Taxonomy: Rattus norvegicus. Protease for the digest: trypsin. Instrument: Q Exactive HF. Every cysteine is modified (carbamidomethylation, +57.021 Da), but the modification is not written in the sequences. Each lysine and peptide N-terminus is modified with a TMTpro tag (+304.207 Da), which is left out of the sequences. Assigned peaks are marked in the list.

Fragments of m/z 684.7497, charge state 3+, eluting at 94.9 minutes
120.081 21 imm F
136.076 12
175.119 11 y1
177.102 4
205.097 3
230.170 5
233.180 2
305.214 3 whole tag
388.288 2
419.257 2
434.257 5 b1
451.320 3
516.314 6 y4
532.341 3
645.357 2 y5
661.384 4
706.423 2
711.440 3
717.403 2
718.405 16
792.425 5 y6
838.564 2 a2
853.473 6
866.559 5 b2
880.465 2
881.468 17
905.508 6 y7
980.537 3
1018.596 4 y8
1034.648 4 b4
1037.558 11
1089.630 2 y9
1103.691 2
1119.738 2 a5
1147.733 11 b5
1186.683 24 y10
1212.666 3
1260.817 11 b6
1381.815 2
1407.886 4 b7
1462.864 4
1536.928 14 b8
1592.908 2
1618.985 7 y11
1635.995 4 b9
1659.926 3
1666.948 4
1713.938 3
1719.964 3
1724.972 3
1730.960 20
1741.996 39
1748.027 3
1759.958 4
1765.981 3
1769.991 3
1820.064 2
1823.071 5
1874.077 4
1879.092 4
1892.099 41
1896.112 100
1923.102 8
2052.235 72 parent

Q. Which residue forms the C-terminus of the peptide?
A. Arginine, symbol R.

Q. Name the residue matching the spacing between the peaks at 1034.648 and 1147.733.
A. The residue mass of leucine or isoleucine (L/I) is 113.084, which matches the gap of 113.085.

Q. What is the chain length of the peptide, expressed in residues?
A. Peptide length = 12 residues.

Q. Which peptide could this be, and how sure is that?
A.
* EKPALIFEVLER - 0.99

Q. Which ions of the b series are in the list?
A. b1, b2, b4, b5, b6, b7, b8 and b9.

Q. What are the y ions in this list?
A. y1, y4, y5, y6, y7, y8, y9, y10 and y11.